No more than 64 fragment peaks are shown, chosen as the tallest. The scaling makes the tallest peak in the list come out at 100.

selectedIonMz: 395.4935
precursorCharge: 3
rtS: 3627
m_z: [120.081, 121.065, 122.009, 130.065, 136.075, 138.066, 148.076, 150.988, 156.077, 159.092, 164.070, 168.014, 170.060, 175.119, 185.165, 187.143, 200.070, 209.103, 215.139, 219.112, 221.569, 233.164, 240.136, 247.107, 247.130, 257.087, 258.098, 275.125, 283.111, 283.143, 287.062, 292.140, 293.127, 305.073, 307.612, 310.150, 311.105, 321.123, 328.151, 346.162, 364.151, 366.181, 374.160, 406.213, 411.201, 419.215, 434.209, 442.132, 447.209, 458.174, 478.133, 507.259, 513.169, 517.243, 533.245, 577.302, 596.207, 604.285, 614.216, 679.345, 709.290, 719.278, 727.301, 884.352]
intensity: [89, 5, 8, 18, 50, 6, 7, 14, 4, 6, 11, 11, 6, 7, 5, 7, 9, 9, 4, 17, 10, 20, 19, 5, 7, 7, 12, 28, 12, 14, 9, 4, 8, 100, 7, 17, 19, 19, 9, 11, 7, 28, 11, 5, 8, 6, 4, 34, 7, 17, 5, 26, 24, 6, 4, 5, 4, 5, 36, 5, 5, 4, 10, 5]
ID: M[Oxidation]YFLTAHHC[Methylthio], 0.99
PTMs: oxidation on M1 and methylthio (MMTS) blocking on C9
Elemental formula: C52H73N13O13S3
Calculated mass: 1183.4613 Da
Backbone bonds with an ion: 7 of 8
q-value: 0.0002
Taxon: Achromobacter lyticus
Order not fixed by the main ion series: M1-Y2
Identified fragments: y1 = 168.014 | y2 = 305.073 | y3 = 442.132 | y3 2+ = 221.569 | y4 = 513.169 | y4 2+ = 257.087 | y5 = 614.216 | y5 2+ = 307.612 | y6 = 727.301 | y6 2+ = 364.151 | b2 = 311.105 | b3 = 458.174 | y2-H2O = 287.062 | y5-H2O = 596.207 | y6-H2O = 709.290 | b2-CH4SO = 247.107 | b4-CH4SO = 507.259 | b6-CH4SO = 679.345 | a2 = 283.111 | prec-CH4SO 3+ = 374.160 | internal-LT-CO = 187.143 | internal-AH = 209.103 | internal-LT = 215.139 | internal-HH-CO = 247.130 | internal-HH = 275.125 | internal-TAH-H2O = 292.140 | internal-TAH = 310.150 | internal-AHH = 346.162 | internal-TAHH = 447.209 | imm F = 120.081 | imm Y = 136.075

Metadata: The origin of the sample is Marchantia polymorpha. The protease used was trypsin. Instrument: Orbitrap Exploris 480, HCD.